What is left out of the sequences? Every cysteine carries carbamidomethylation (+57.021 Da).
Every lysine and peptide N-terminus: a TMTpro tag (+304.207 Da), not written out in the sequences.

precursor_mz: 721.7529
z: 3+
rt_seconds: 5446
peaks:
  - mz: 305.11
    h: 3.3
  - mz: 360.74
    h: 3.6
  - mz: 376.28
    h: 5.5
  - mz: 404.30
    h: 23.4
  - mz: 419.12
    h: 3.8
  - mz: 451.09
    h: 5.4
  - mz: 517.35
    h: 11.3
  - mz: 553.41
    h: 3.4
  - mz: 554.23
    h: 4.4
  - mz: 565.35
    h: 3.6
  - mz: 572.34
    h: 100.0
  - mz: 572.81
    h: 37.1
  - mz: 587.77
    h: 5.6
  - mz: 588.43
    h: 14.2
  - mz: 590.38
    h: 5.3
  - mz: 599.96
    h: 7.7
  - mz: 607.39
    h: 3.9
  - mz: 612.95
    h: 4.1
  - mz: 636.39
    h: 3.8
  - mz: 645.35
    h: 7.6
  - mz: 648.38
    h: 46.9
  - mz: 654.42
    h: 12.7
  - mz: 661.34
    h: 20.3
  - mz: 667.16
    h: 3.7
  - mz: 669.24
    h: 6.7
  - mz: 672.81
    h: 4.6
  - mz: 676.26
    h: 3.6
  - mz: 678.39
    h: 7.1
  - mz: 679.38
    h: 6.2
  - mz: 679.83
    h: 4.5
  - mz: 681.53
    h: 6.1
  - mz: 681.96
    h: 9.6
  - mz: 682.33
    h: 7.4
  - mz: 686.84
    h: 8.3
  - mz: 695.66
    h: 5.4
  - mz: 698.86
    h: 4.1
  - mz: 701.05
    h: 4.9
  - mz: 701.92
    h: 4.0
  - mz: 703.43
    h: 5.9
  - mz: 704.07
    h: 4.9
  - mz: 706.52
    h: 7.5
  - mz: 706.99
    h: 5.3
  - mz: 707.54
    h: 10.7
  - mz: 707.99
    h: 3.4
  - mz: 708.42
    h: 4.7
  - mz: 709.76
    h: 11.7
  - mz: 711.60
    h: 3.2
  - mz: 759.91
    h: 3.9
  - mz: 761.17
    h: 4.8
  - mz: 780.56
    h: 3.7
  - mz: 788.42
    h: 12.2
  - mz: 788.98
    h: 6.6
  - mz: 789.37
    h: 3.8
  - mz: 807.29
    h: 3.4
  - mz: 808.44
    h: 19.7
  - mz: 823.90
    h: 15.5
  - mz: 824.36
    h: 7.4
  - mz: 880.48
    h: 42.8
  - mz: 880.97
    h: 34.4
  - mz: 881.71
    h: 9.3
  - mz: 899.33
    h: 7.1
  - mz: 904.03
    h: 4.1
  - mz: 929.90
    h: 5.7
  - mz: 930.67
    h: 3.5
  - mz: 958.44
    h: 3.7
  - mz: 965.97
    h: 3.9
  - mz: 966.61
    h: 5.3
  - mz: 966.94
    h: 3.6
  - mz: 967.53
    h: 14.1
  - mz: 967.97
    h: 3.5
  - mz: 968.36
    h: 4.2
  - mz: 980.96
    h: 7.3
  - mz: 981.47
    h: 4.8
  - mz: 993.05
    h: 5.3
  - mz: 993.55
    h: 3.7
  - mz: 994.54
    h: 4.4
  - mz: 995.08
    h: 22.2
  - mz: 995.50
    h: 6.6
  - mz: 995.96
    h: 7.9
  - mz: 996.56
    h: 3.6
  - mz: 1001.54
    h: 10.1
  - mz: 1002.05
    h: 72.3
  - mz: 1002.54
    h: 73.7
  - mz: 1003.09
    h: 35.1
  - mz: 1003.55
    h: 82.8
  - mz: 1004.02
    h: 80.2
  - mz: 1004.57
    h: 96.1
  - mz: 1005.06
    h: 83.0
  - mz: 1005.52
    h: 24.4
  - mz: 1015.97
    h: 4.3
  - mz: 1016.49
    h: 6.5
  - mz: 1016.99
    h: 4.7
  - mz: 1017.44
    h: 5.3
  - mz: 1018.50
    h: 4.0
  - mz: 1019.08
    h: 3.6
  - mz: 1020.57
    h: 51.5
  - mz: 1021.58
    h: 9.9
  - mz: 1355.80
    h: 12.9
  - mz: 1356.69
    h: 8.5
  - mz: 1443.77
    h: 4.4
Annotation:
607.39  y2
572.34  y6 2+
1355.80  y8
678.39  y8 2+
759.91  y9 2+
788.42  y10 2+
823.90  y11 2+
880.48  y12 2+
404.30  b1
517.35  b2
588.43  b3
645.35  b4
808.44  b5
1020.57  b7
1443.77  b10
995.08  b12 2+
590.38  y2-NH3
1002.54  b7-H2O
376.28  a1
1021.58  b7 iso1
1356.69  y8 iso1
Candidate: VLAGYPDFFELKR 99%
Modifications: only the fixed ones | Molecular formula: C91[13C]14H161N19[15N]4O25 | Precursor error: -0.8 ppm | Backbone bonds with an ion: 9 of 12 | Taxon: Streptomyces formicae | Measured neutral mass: 2162.237 Da

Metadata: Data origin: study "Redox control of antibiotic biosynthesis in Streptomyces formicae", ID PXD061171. Source species: Streptomyces formicae. Conditions of this sample: material: whole-cell biomass; medium: SFM agar; time: 5 days growth. The peptides come from proteins digested with trypsin. Spectra were acquired by CID fragmentation; the instrument was Orbitrap Eclipse. MS2 resolution: low (0.5 m/z tolerance).